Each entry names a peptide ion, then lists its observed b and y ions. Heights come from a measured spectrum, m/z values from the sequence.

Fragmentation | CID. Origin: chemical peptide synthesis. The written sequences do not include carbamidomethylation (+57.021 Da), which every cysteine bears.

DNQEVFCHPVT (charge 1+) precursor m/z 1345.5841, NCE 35
1030.405=100(b8) 1226.526=67(b10) 1230.557=38(y10)
760.345=12(y6) 1127.458=11(b9) 859.413=9(y7)
613.276=8(y5) 893.346=7(b7) 733.315=5(b6)
453.246=5(y4) 586.247=5(b5) 988.456=3(y8)
487.178=2(b4) 1116.514=2(y9)

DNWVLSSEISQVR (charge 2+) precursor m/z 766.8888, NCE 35
905.469=100(y8) 489.278=99(y4) 1018.553=97(y9)
1044.500=56(b9) 602.362=46(y5) 628.309=45(b5)
515.225=45(b4) 818.437=41(y7) 1117.621=35(y10)
416.156=32(b3) 1259.590=29(b11) 731.405=27(y6)
1358.659=27(b12) 402.246=26(y3) 1131.532=25(b10)
274.187=23(y2) 715.341=22(b6) 652.354=20(y11^2)
931.416=17(b8) 802.373=4(b7) 709.375=3(y12^2)
230.077=2(b2) 1303.700=2(y11) 559.314=1(y10^2)
453.238=1(y8^2) 366.206=1(y6^2)

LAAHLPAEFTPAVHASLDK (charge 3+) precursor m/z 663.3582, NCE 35
937.510=100(y9) 741.883=87(y14^2) 469.259=70(y9^2)
506.309=36(b5) 798.425=33(y15^2) 921.481=27(b18^2)
1051.557=25(b10) 803.441=23(b8) 950.509=20(b9)
526.282=17(b10^2) 519.783=16(y10^2) 670.352=16(y6)
769.420=14(y7) 902.473=13(y17^2) 475.758=13(b9^2)
866.954=13(y16^2) 840.457=12(y8) 533.293=12(y5)
393.224=10(b4) 462.256=9(y4) 1038.558=8(y10)
593.317=7(y11^2) 610.327=7(b12^2) 763.909=6(b15^2)
863.967=6(b17^2) 728.391=5(b14^2) 807.425=5(b16^2)
574.809=4(b11^2) 335.680=4(y6^2) 674.398=3(b7)
402.224=3(b8^2) 385.214=3(y7^2) 1185.626=3(y11)
603.361=3(b6) 1318.715=3(b13) 262.140=2(y2)
693.357=2(y13^2) 375.224=2(y3) 1482.759=2(y14)
1219.647=1(b12) 256.166=1(b3) 1314.669=1(y12)
337.703=1(b7^2) 1148.610=1(b11) 197.116=1(b4^2)
1385.706=1(y13) 302.184=1(b6^2) 267.150=1(y5^2)
657.838=1(y12^2)

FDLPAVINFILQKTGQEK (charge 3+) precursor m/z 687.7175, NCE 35
843.483=100(y15^2) 900.025=23(y16^2) 794.956=12(y14^2)
709.904=6(y12^2) 376.187=5(b3) 957.538=5(y17^2)
958.020=5(b17^2) 263.103=4(b2) 759.438=3(y13^2)
653.362=2(y11^2) 643.345=1(b6) 544.277=1(b5)
596.340=1(y10^2) 473.239=1(b4) 466.264=1(y8^2)
1130.625=1(b10) 756.429=1(b7) 461.235=1(y4)
818.437=1(y7) 522.806=1(y9^2) 931.521=1(y8)
750.435=1(b13^2) 870.472=1(b8) 893.499=1(b16^2)
345.693=1(y6^2) 1017.540=1(b9) 276.155=1(y2)
404.214=1(y3) 1044.605=1(y9) 1305.716=1(y11)
690.378=1(y6) 1243.708=1(b11) 231.121=1(y4^2)
1191.673=1(y10) 1371.767=1(b12) 1418.800=1(y12)

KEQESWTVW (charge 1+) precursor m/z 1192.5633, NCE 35
988.473=100(b8) 788.357=15(b6) 889.405=12(b7)
935.426=4(y7) 515.246=3(b4) 602.278=3(b5)
678.325=1(y5) 1064.468=1(y8) 807.367=1(y6)
386.203=1(b3) 405.213=1(y3) 591.293=1(y4)

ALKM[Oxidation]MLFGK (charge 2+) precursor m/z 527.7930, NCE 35
435.732=100(y7^2) 742.363=60(y6) 870.458=35(y7)
351.203=29(y3) 492.274=28(y8^2) 595.327=22(y5)
851.452=19(b7) 704.383=19(b6) 464.287=14(y4)
204.134=11(y2) 908.473=11(b8) 460.259=9(b4)
591.299=7(b5) 313.223=5(b3) 185.128=5(b2)
371.685=3(y6^2) 426.230=2(b7^2) 454.740=2(b8^2)
983.542=1(y8) 298.167=1(y5^2) 296.153=1(b5^2)
232.647=1(y4^2)

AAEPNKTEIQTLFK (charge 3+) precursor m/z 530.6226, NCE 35
659.872=100(y11^2) 724.393=68(y12^2) 477.748=16(b9^2)
636.372=15(y5) 483.220=13(b5) 749.456=13(y6)
272.124=11(b3) 508.313=10(y4) 841.405=8(b8)
421.206=7(b8^2) 759.912=7(y13^2) 375.231=6(y6^2)
722.378=4(b13^2) 294.181=4(y2) 407.265=3(y3)
611.315=3(b6) 611.346=3(y10^2) 541.777=3(b10^2)
592.301=2(b11^2) 878.498=2(y7) 356.685=2(b7^2)
318.689=2(y5^2) 490.277=1(y8^2) 712.362=1(b7)
954.489=1(b9) 554.324=1(y9^2) 306.161=1(b6^2)
979.546=1(y8) 439.753=1(y7^2) 369.177=1(b4)
1107.641=1(y9) 1082.548=1(b10) 204.136=1(y3^2)
1183.595=1(b11) 1296.679=1(b12) 143.081=1(b2)
1221.684=1(y10)

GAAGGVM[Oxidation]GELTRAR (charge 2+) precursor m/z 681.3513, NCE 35
617.271=100(b8) 617.322=100(y12^2) 616.389=85(y5)
1187.584=46(b13) 560.250=29(b7) 413.214=27(b6)
503.305=26(y4) 553.293=26(y10^2) 652.841=25(y13^2)
1116.547=24(b12) 246.156=23(y2) 594.296=20(b13^2)
475.248=19(y8^2) 1048.557=17(y9) 949.488=17(y8)
314.146=17(b5) 1233.637=16(y12) 859.398=15(b10)
802.453=15(y7) 402.257=14(y3) 746.314=14(b9)
401.730=13(y7^2) 960.445=12(b11) 745.432=9(y6)
257.124=6(b4) 1162.600=4(y11) 200.103=3(b3)
1105.578=2(y10) 1304.674=2(y13)

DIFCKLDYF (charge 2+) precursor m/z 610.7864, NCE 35
496.731=100(y7^2) 1055.487=66(b8) 528.247=65(b8^2)
992.455=52(y7) 892.423=48(b7) 845.386=30(y6)
329.150=29(y2) 536.217=23(b4) 777.396=18(b6)
685.356=16(y5) 229.118=12(b2) 376.187=12(b3)
553.273=9(y8^2) 664.312=8(b5) 557.261=7(y4)
444.177=5(y3) 423.197=2(y6^2) 389.202=1(b6^2)
343.181=1(y5^2) 1105.539=1(y8)

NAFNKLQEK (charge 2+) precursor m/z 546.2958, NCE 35
453.756=100(y7^2) 489.274=81(y8^2) 906.504=71(y7)
759.436=70(y6) 517.298=37(y4) 333.156=24(b3)
645.393=23(y5) 945.479=20(b8) 816.436=18(b7)
404.214=14(y3) 688.378=14(b6) 276.155=12(y2)
186.087=11(b2) 447.199=6(b4) 575.294=5(b5)
380.222=4(y6^2) 977.541=3(y8) 288.150=2(b5^2)
259.153=1(y4^2) 473.243=1(b8^2) 323.200=1(y5^2)
408.722=1(b7^2)